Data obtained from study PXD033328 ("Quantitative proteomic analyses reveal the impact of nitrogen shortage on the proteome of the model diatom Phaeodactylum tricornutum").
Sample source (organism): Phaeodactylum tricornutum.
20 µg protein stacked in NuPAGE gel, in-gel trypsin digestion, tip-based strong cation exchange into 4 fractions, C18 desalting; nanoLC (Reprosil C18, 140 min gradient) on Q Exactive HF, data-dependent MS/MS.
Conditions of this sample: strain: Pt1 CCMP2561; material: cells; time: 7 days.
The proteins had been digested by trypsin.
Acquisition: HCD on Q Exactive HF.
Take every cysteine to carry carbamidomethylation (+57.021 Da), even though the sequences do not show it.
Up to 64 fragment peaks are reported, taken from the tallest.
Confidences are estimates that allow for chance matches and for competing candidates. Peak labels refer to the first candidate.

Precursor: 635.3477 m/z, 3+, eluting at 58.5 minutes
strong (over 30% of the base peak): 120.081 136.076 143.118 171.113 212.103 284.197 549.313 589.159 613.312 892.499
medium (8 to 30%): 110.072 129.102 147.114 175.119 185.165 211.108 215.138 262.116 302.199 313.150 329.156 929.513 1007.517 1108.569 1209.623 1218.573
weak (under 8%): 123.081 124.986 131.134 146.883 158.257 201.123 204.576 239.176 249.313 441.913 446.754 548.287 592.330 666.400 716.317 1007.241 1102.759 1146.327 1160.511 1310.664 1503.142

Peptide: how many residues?
The peptide has 17 residues.

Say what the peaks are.
175.119 [y1 +R]; 666.400 [y5]; 892.499 [y7 +PE]; 446.754 [y7++]; 1007.517 [y8 +D]; 1108.569 [y9 +T]; 1209.623 [y10 +T]; 1310.664 [y11 +T]; 171.113 [b2 +GI]; 284.197 [b3 +L]; 143.118 [a2]; 313.150 [int PNT]; 110.072 [immonium H]

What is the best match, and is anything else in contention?
GILVPNTTTDPELQHLR
How sure: 0.99
Runners-up: nothing close

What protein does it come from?
Eukaryotic translation initiation factor 6 (EIF6, B7FP24), residues 69 to 85.

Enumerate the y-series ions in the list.
y1, y5, y7, y8, y9, y10 and y11.